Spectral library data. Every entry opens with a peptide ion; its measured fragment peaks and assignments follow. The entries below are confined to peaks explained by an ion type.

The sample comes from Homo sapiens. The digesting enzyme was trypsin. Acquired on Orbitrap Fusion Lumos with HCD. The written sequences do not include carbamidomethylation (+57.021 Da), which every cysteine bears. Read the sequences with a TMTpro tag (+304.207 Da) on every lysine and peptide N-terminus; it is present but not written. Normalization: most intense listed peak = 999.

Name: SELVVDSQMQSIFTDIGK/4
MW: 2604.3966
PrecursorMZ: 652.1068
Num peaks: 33
120.080 199 imm. F
198.086 43 internal SQ-H2O
201.122 72 internal SI
215.102 40 internal VD
216.097 55 internal SQ
217.081 34 internal TD
260.105 54 internal QM
305.213 32 cleaved tag
311.215 56 y3²⁺
313.114 27 internal DSQ-H2O
329.127 77 internal SQM-H2O
331.124 35 internal DSQ
347.137 35 internal SQM
364.150 48 internal FTD
451.319 217 y1
508.341 999 y2
521.288 174 b2
606.378 34 a3
621.424 162 y3
634.372 519 b3
733.440 721 b4
736.452 96 y4
804.512 28 a5
832.509 221 b5
837.499 85 y5
947.535 131 b6
966.554 43 y6-H2O
984.568 105 y6
1034.571 34 b7
1144.609 40 b8-H2O
1162.626 108 b8
1184.684 31 y8
1293.667 68 b9
How sure: 99%